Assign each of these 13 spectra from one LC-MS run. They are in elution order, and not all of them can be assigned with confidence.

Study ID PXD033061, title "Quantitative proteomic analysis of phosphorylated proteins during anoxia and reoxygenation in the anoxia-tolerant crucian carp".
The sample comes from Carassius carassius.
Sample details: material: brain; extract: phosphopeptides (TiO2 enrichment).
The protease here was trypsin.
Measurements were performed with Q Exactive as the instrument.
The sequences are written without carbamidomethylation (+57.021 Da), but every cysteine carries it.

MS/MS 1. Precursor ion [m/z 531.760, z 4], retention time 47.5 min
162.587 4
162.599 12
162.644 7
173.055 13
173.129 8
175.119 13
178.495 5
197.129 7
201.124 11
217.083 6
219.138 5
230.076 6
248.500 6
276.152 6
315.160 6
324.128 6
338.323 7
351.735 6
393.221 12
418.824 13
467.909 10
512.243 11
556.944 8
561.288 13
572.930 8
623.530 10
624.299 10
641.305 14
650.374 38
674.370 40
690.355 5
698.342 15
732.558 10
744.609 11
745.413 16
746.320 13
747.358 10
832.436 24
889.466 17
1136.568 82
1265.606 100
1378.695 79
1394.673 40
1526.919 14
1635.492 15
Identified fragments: 175.119: y1, 393.221: y3, 512.243: y8++, 1136.568: y9, 1265.606: y10, 1378.695: y11, 747.358: y12++, 315.160: b3, 746.320: b7, 624.299: y10-H2O++
Ranked matches: {"KGESQTDIEITREEDFAR": "90%"}
Intensity explained: 44%
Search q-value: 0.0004

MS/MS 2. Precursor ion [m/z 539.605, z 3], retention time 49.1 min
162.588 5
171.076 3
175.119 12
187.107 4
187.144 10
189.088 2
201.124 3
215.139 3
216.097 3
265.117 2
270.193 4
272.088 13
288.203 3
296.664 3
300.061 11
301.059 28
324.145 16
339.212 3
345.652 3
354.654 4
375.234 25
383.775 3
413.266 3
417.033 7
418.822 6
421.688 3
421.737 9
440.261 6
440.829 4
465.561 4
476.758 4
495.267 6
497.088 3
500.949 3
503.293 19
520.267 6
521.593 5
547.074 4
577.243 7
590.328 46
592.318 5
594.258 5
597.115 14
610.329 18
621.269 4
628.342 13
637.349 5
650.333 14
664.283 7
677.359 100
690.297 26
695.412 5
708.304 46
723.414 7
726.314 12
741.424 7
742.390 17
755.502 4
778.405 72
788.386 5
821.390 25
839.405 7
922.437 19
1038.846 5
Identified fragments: 175.119: y1, 288.203: y2, 375.234: y3, 503.293: y4, 590.328: y5, 677.359: y6, 778.405: y7, 270.193: b2, 726.314: b6, 839.405: b7, 339.212: b3-H3PO4, 440.261: b4-H3PO4, 628.342: b6-H3PO4, 708.304: b6-H2O, 354.654: b6-H2O++, 741.424: b7-H3PO4, 821.390: b7-H2O, 922.437: b8-H2O, 421.737: b8-H3PO4++, 171.076: int TS-H2O, 187.144: int LT-CO, 189.088: int TS, 201.124: int SL, 215.139: int LT, 216.097: int SQ
Ranked matches: {"RLS(+79.97)TTSLTSSQSLR": "70%", "RLST(+79.97)TSLTSSQSLR": "20%"}
The fragments leave the site open.

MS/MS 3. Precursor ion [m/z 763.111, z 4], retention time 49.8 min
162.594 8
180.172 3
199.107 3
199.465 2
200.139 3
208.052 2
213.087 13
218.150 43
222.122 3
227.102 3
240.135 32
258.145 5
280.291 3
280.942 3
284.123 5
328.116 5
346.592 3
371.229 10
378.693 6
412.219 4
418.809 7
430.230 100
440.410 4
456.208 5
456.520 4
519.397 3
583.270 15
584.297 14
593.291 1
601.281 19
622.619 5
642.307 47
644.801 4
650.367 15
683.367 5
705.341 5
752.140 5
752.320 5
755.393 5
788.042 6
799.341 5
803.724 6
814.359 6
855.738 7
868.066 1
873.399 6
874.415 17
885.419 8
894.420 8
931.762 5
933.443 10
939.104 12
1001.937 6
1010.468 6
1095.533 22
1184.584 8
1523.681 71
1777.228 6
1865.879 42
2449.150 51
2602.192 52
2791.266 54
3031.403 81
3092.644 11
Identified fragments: 218.150: y2, 430.230: y4, 642.307: y6, 755.393: y7, 1095.533: y10, 622.619: y16+++, 2449.150: y21, 258.145: b2, 371.229: b3, 601.281: b5, 1184.584: b10, 200.139: y2-H2O, 412.219: y4-H2O, 240.135: b2-H2O, 583.270: b5-H2O, 2602.192: b22-H2O, 199.107: int PE-CO, 213.087: int DP, 227.102: int PE, 284.123: int PDA, 328.116: int DDP, 456.208: int PDDK
Ranked matches: {"EKIDDPDDKKPEDWDKPENIPDPDAK": "90%"}
Intensity explained: 49%
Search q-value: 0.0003
Protein match: Calreticulin (calr, A0A6P6PW78)
Position in protein: 224-249

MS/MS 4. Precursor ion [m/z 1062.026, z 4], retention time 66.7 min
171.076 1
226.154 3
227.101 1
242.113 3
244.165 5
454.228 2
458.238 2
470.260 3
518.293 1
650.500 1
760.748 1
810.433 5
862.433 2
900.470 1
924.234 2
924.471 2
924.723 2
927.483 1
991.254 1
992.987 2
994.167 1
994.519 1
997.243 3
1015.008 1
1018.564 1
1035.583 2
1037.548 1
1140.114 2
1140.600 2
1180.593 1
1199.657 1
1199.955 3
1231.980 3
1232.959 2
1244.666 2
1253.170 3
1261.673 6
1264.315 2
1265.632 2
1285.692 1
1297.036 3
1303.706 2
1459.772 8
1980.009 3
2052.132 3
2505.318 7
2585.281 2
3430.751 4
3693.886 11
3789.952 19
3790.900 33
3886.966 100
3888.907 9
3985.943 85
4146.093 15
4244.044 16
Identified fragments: 244.165: y2, 470.260: y4, 810.433: y8, 1035.583: y10, 518.293: y10++, 1261.673: y12, 1459.772: y14, 1140.114: y22++, 2505.318: y24, 1253.170: y24++, 3430.751: y32, 3888.907: y36, 3985.943: y37, 997.243: y37++++, 1015.008: y38++++, 454.228: b5, 226.154: y2-H2O, 1018.564: y10-NH3, 3693.886: y35-H3PO4, 3790.900: y36-H3PO4, 1980.009: y38-H3PO4++, 171.076: b2-H2O, 242.113: b3-H2O, 227.101: int PE
Ranked matches: {"STAPPPPS(+79.97)PEPKPPVT(+79.97)PEPEPKPAVTPTPEPKPAATPEPK": "85%"}
Intensity explained: 50%
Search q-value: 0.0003

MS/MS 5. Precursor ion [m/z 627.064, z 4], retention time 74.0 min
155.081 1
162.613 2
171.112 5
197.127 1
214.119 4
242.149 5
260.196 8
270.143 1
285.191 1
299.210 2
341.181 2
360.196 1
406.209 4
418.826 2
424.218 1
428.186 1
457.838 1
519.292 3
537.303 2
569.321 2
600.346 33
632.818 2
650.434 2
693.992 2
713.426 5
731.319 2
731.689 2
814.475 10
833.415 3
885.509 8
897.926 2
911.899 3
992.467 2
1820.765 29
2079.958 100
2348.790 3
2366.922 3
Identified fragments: 260.196: y2, 833.415: y14++, 897.926: y15++, 2079.958: y18, 693.992: y18+++, 731.689: y19+++, 171.112: b2, 242.149: b3, 155.081: int PG, 214.119: int AAA
Ranked matches: {"VAAALPGMESTQDKSREDMIDIK": "90%"}
Intensity explained: 51%
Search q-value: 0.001

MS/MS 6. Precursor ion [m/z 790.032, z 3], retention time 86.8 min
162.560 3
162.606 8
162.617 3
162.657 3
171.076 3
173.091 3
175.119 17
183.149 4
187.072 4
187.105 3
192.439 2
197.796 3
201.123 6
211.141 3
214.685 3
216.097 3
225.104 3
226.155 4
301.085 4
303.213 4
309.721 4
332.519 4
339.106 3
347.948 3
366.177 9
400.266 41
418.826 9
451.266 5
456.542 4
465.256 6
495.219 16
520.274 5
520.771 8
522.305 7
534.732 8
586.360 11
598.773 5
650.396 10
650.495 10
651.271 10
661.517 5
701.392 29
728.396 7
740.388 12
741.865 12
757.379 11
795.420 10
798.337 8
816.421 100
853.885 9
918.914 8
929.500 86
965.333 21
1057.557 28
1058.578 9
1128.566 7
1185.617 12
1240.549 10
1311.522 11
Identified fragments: 175.119: y1, 303.213: y2, 400.266: y3, 586.360: y5, 701.392: y6, 816.421: y7, 929.500: y8, 465.256: y8++, 1057.557: y9, 1185.617: y11, 366.177: b3, 495.219: b4, 1311.522: b12, 520.274: y9-H2O++, 520.771: y9-NH3++, 651.271: b6-H3PO4, 798.337: b7-H3PO4, 965.333: b8-H2O, 201.123: a2, 187.105: int SV, 216.097: int SGA, 226.155: int PK
Ranked matches: {"DLHESS(+79.97)FSLSGAQIDDSVPKR": "45%", "DLHES(+79.97)SFSLSGAQIDDSVPKR": "40%", "DLHESSFS(+79.97)LSGAQIDDSVPKR": "10%", "DLHESSFSLS(+79.97)GAQIDDSVPKR": "5%"}
The fragments leave the site open.
Protein match: Dihydropyrimidinase-related protein 5-like (LOC113117296, A0A6P6R8Y2)
Position in protein: 527-547

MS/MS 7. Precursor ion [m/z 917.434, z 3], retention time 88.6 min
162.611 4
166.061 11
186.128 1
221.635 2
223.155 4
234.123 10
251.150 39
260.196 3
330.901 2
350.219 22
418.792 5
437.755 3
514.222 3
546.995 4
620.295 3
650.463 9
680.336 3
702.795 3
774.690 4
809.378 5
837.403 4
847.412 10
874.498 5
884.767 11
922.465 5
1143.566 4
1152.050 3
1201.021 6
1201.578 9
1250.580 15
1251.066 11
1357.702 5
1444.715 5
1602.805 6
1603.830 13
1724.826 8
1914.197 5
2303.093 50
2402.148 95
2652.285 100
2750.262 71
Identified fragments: 260.196: y2, 874.498: y7, 437.755: y7++, 1250.580: y22++, 251.150: b2, 350.219: b3, 680.336: b6, 809.378: b7, 922.465: b8, 1357.702: y12-H3PO4, 1444.715: y13-H3PO4, 1602.805: y15-H3PO4, 2303.093: y21-H3PO4, 1152.050: y21-H3PO4++, 2402.148: y22-H3PO4, 1201.578: y22-H3PO4++, 223.155: a2, 884.767: parent-H3PO4+++
Ranked matches: {"IHVSDQELQSASAS(+79.97)IDDSRLEELK": "70%", "IHVSDQELQSAS(+79.97)ASIDDSRLEELK": "15%"}
The fragments leave the site open.
Protein match: E1 ubiquitin-activating enzyme (E1, Q9I943)
Position in protein: 807-830

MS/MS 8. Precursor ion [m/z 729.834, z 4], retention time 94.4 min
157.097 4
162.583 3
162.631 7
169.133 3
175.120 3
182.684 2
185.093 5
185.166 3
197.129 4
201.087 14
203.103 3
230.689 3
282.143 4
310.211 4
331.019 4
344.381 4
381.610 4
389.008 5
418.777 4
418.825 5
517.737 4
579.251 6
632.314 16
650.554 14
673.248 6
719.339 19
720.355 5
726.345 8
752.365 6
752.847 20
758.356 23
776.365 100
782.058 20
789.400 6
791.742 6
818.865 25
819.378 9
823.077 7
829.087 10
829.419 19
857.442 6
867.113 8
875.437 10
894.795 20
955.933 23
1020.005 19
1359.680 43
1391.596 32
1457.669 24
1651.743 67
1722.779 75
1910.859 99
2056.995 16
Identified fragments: 175.120: y1, 632.314: y6, 719.339: y7, 776.365: y8, 875.437: y9, 673.248: b6, 1391.596: b13, 752.847: b14++, 1651.743: b15, 1722.779: b16, 1910.859: b18, 955.933: b18++, 758.356: y8-H2O, 157.097: int VG
Ranked matches: {"FSHDADPEVAHNAIFAMGMVGSGTNNAR": "90%"}
Intensity explained: 58%
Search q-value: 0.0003
Protein match: 26S proteasome non-ATPase regulatory subunit 2 (LOC113058815, A0A6P6LDY4)
Position in protein: 703-730

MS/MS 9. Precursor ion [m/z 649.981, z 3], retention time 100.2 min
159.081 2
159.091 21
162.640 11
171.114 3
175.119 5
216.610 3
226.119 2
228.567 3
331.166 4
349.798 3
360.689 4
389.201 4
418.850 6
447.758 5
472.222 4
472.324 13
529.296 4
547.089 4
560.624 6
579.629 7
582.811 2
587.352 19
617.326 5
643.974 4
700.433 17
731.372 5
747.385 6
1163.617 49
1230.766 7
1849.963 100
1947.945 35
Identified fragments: 175.119: y1, 472.324: y4, 587.352: y5, 700.433: y6, 447.758: y8++, 171.114: b2, 472.222: b4, 1163.617: y11-H3PO4, 747.385: y14-H3PO4++, 617.326: parent-H3PO4+++, 643.974: parent-H2O+++, 159.091: W immonium
Ranked matches: {"LGWDSKT(+79.97)GEGHLDALLR": "55%", "LGWDS(+79.97)KTGEGHLDALLR": "40%"}
The fragments leave the site open.

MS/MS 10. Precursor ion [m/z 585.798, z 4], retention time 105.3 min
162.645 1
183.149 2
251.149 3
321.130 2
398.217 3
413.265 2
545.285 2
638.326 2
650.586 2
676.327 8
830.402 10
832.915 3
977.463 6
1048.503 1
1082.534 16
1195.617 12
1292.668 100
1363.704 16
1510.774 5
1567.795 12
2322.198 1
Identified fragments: 1082.534: y9, 1195.617: y10, 1292.668: y11, 1363.704: y12, 1510.774: y13, 1567.795: y14, 251.149: b2, 398.217: b3, 545.285: b4, 676.327: b5, 830.402: b7, 977.463: b8, 1048.503: b9, 638.326: y11-NH3++
Ranked matches: {"LHFFMPGFAPLTSRGSQQYR": "99%"}
Intensity explained: 94%
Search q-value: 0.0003

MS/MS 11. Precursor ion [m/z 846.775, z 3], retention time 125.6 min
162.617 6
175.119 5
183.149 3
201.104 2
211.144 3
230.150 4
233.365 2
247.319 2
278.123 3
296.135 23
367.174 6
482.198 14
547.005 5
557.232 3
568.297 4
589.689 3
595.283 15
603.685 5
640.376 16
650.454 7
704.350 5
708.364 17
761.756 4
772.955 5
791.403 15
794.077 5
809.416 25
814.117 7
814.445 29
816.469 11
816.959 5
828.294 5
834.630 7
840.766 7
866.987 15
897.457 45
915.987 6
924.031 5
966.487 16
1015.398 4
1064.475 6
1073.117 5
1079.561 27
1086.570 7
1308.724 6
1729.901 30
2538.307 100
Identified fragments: 175.119: y1, 640.376: y6, 897.457: y8, 1729.901: y15, 915.987: y16++, 1086.570: y19++, 296.135: b3, 367.174: b4, 482.198: b5, 595.283: b6, 708.364: b7, 809.416: b8, 966.487: y9-H3PO4, 1079.561: y10-H3PO4, 1308.724: y12-H3PO4, 816.469: y15-H3PO4++, 866.987: y16-H3PO4++, 1073.117: y20-H3PO4++, 278.123: b3-H2O, 791.403: b8-H2O, 814.117: parent-H3PO4+++, 840.766: parent-H2O+++, 2538.307: parent, 183.149: int PL-CO, 211.144: int PL, 230.150: int TK
Ranked matches: {"TGHADLLTPLLTKLS(+79.97)PCPASPLR": "99%"}
Intensity explained: 78%
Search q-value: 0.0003
Protein match: WD repeat-containing protein 47b (wdr47b, A0A6P6J1D3)
Position in protein: 278-300

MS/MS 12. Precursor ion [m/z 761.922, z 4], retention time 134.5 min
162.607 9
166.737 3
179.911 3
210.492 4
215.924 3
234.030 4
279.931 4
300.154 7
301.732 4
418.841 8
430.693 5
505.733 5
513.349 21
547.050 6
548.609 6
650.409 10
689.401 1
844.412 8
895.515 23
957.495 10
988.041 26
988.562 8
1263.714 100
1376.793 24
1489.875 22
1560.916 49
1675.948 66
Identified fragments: 513.349: y4, 1263.714: y11, 1376.793: y12, 1489.875: y13, 1560.916: y14, 1675.948: y15, 988.041: y18++, 844.412: b9, 957.495: b10, 300.154: int LDA
Ranked matches: {"KEGNASGVTLLDALDAILPPSRPTDKPLR": "90%"}
Intensity explained: 76%
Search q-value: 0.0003

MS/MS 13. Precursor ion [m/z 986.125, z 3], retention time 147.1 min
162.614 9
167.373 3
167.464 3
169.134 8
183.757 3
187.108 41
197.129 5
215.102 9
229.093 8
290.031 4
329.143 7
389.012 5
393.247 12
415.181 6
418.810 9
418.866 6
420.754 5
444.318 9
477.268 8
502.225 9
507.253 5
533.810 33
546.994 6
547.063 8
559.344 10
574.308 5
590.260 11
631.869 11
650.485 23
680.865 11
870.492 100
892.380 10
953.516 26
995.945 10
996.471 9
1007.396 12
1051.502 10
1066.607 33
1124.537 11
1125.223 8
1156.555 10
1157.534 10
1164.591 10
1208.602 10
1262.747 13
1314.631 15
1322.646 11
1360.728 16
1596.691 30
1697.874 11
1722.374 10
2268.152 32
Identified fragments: 444.318: y4, 559.344: y5, 870.492: y8, 1051.502: y9, 1164.591: y10, 1360.728: y12, 680.865: y12++, 1314.631: y22++, 215.102: b2, 329.143: b3, 590.260: b5, 953.516: y9-H3PO4, 477.268: y9-H3PO4++, 1066.607: y10-H3PO4, 533.810: y10-H3PO4++, 1262.747: y12-H3PO4, 631.869: y12-H3PO4++, 996.471: y17-NH3++, 1208.602: y21-H3PO4++, 1322.646: y23-H3PO4++, 187.108: a2, 169.134: int PV-CO, 197.129: int PV, 229.093: int NN, 415.181: int DDAI, 502.225: int TRED
Ranked matches: {"DVNNFDQDFTREDPVLT(+79.97)PVDDAIIK": "90%"}
Intensity explained: 62%
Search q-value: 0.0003